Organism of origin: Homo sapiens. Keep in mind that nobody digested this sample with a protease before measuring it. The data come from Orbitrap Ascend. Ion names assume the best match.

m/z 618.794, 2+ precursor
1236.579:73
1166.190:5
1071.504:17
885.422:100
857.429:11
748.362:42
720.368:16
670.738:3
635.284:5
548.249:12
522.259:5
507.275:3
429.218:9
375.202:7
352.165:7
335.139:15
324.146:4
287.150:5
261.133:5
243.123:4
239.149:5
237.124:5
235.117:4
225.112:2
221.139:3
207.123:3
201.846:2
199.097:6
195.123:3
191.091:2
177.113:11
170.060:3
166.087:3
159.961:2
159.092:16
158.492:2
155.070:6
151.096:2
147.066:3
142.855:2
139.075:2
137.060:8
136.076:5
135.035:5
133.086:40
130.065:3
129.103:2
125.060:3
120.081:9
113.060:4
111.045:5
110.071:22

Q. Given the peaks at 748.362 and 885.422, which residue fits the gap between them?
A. A gap of 137.060 fits histidine (H), residue mass 137.059.

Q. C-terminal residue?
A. Phenylalanine, written F.

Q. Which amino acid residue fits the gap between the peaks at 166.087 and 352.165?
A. The interval measures 186.078 and matches tryptophan (W), residue mass 186.079.

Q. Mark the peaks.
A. 166.09 y1, 352.17 y2, 548.25 b4, 635.28 b5, 748.36 b6, 885.42 b7, 1071.50 b8, 720.37 a6, 857.43 a7, 1236.58 p, 324.15 internal HW, 110.07 imm H, 120.08 imm F, 159.09 imm W

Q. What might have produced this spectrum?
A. REFDSLHWF (confidence 0.99)

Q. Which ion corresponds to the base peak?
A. The peak at m/z 885.422 is b7: the first 7 residues (REFDSLH), charge 1+.

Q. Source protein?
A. WASH complex subunit 4 (WASHC4, Q2M389), residues 1065 to 1073.